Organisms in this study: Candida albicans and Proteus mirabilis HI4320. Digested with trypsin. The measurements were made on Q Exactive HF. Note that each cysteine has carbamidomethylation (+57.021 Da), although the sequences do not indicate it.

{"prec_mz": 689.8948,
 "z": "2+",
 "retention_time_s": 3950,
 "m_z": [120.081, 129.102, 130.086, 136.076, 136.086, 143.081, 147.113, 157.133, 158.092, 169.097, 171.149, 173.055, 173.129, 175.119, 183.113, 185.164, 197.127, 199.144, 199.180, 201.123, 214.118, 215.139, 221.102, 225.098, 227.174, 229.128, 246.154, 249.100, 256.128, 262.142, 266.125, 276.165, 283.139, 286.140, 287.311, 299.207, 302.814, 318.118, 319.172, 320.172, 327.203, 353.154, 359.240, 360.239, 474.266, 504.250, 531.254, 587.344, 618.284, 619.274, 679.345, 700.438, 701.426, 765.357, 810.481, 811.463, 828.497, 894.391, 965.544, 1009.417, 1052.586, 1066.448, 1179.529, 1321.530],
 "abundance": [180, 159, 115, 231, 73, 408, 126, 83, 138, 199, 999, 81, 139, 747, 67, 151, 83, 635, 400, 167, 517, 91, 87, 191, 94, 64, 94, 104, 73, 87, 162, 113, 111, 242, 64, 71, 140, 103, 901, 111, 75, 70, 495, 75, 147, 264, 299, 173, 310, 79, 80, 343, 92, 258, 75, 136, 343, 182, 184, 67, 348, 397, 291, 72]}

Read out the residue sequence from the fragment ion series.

With m/z 689.8948 and charge 2+, the precursor has a neutral mass of 1377.775 Da.

y-ion series, C-terminus onward, starting at 19.018 (water plus a proton):
y1 175.119: +156.101 = R
y2 246.154: +71.035 = A
y3 359.240: +113.086 = L/I
y4 474.266: +115.026 = D
y5 587.344: +113.078 = L/I
y6 700.438: +113.094 = L/I
y7 828.497: +128.059 = Q
y8 965.544: +137.047 = H
y9 1052.586: +87.042 = S
MH+ minus the last y ion: 326.20 = a gap (residues unknown)

Beginning at a proton (1.007), read the b ions from the N-terminus:
b2 143.081: +142.074 = perhaps A + A
b3 214.118: +71.037 = A
b4 327.203: +113.085 = L/I
b 679.345: +352.142 = a gap (residues unknown)

Result: {142.074}ALSHQLLDLAR, incomplete where a mass is shown. Leu and Ile weigh the same, so both are written L.

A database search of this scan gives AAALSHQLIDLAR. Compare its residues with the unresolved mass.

AA weighs 142.074, for the gap of 142.074.
Whole peptide: calculated 1377.773 Da, measured 1377.775.

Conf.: 99%
Identified fragments:
143.08: b2
158.09: y1-NH3
175.12: y1
214.12: b3
229.13: y2-NH3
246.15: y2
299.21: a4
327.20: b4
353.15: internal SHQ
359.24: y3
474.27: y4
587.34: y5
679.35: b7
700.44: y6
810.48: y7-H2O
811.46: y7-NH3
828.50: y7
965.54: y8
1052.59: y9
Probably co-isolated: VVLGDEFSPDGSR [z=2] - b2 199.14, y3 319.17, y5 531.25, y6 618.28, y8 894.39, y9 1009.42, y10 1066.45, y11 1179.53